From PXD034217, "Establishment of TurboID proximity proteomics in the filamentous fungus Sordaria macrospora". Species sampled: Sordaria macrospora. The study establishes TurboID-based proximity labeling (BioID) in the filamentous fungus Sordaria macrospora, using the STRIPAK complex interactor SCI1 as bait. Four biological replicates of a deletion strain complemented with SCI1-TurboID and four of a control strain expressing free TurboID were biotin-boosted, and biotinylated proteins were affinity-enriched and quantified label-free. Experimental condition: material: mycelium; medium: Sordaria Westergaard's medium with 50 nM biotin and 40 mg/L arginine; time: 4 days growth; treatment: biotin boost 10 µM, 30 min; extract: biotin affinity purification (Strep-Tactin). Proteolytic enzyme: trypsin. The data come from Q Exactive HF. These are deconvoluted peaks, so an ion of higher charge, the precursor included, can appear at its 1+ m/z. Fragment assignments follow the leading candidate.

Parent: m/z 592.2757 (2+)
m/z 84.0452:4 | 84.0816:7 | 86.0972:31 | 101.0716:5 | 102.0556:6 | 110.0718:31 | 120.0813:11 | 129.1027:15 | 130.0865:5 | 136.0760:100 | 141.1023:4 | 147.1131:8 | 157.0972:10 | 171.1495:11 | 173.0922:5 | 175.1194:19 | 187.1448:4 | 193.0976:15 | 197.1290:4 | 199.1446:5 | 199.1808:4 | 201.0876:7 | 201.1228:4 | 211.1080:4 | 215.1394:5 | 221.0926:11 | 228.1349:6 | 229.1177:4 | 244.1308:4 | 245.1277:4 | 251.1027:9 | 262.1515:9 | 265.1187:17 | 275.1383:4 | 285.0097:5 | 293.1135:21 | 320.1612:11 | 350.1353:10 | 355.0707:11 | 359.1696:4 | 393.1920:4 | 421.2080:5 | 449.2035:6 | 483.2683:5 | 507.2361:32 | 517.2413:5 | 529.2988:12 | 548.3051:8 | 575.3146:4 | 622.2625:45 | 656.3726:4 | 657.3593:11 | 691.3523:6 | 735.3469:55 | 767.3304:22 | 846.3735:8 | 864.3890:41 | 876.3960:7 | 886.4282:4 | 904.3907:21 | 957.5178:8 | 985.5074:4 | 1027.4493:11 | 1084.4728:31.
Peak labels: 175.1194 -> y1 | 262.1515 -> y2 | 393.1920 -> y3 | 507.2361 -> y4 | 622.2625 -> y5 | 735.3469 -> y6 | 864.3890 -> y7 | 1027.4493 -> y8 | 1084.4728 -> y9 | 157.0972 -> b2 | 320.1612 -> b3 | 449.2035 -> b4 | 245.1277 -> y2-NH3 | 359.1696 -> y6-H2O++ | 846.3735 -> y7-H2O | 904.3907 -> b8-H2O | 129.1027 -> a2 | 421.2080 -> a4 | 193.0976 -> internal GY-CO | 201.1228 -> internal ID-CO | 221.0926 -> internal GY | 229.1177 -> internal ID | 265.1187 -> internal YE-CO | 293.1135 -> internal YE | 350.1353 -> internal GYE | 84.0452 -> imm. E-H2O | 86.0972 -> imm. L/I | 102.0556 -> imm. E | 136.0760 -> imm. Y
Hits:
* VGYEIDNMSR (99%)
Mods: none
Chemical formula: C49H78N14O18S
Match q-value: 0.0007
Protein match: 26S proteasome regulatory subunit RPN2 (SMACR_08623, A0A8S8ZDR2)
Residues: 994-1003
Order taken from the database: none